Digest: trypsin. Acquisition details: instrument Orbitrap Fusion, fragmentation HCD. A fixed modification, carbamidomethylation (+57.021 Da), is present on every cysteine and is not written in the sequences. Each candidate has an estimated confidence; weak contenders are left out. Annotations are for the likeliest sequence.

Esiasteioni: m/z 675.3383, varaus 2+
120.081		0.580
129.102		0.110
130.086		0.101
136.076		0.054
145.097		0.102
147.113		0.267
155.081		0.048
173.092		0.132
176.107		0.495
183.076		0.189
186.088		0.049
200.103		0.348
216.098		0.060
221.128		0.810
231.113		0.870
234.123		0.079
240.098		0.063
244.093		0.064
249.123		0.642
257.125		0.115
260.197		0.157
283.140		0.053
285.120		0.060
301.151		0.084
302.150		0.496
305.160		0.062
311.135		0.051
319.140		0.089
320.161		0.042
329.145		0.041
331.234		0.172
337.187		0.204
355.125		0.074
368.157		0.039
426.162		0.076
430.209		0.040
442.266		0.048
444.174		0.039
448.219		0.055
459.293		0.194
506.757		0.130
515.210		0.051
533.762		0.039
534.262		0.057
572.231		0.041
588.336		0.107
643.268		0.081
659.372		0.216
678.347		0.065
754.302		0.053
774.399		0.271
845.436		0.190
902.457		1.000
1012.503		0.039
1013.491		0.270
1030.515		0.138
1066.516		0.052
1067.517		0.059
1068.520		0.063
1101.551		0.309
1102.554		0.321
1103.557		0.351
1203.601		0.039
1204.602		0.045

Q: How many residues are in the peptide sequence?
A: The peptide has 13 residues.

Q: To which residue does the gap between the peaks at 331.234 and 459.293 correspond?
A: The separation is 128.059, consistent with glutamine (Q) at residue mass 128.059.

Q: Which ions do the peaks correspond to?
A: 147.113 [y1], 260.197 [y2], 331.234 [y3], 459.293 [y4], 588.336 [y5], 659.372 [y6], 774.399 [y7], 845.436 [y8], 902.457 [y9], 1030.515 [y10], 1101.551 [y11], 249.123 [b2], 320.161 [b3], 448.219 [b4], 129.102 [y1-H2O], 130.086 [y1-NH3], 442.266 [y4-NH3], 1012.503 [y10-H2O], 1013.491 [y10-NH3], 506.757 [y10-H2O(2+)], 231.113 [b2-H2O], 302.150 [b3-H2O], 430.209 [b4-H2O], 221.128 [a2], 145.097 [int. TA-CO], 155.081 [int. TA-H2O], 173.092 [int. TA], 186.088 [int. QG], 200.103 [int. AQ], 244.093 [int. GAD], 257.125 [int. AQG], 283.140 [int. TAQ-H2O], 301.151 [int. TAQ], 311.135 [int. AEQ-H2O], 329.145 [int. AEQ], 444.174 [int. DAEQ], 120.081 [immonium F], 1102.554 [y11+i], 1103.557 [y11+2i]

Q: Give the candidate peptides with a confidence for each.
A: FTAQGADAEQALK
Match probability: 99%

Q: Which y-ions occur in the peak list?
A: y1, y2, y3, y4, y5, y6, y7, y8, y9, y10 and y11.

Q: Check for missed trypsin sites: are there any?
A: Count: 0.

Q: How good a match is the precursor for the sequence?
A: The m/z calculates to 675.3384, so the error is -0.2 ppm.

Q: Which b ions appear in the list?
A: b2, b3 and b4.